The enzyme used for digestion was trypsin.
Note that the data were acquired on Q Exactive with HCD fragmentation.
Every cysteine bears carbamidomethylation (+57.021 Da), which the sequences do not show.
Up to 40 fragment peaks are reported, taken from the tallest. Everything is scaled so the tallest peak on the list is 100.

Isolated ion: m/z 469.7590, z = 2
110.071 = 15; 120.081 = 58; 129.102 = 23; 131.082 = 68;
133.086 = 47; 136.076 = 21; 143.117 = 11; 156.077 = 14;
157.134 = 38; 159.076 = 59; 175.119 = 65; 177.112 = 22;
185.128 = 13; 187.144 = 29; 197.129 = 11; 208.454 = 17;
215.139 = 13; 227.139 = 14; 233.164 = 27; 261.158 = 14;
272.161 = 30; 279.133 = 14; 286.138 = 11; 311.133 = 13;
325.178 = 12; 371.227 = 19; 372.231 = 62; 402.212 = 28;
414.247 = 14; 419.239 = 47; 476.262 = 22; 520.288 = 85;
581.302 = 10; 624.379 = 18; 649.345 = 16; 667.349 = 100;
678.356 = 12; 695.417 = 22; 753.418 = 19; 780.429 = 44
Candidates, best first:
- SALFTPFR, 0.99
Modified residues: none; Elemental formula: C45H67N11O11; Calculated mass: 937.5022 Da; Matched intensity: 60%; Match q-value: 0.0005; Observed mass: 937.503 Da
Identified fragments: {"imm F": 120.08, "a2+": 131.08, "int. AL-CO": 157.13, "b2+": 159.08, "y1+": 175.12, "int. AL": 185.13, "int. LF-CO": 233.16, "int. LF": 261.16, "b3+": 272.16, "y5-H2O++": 325.18, "y3-NH3+": 402.21, "y3+": 419.24, "y4+": 520.29, "y5-H2O+": 649.35, "y5+": 667.35, "y6+": 780.43}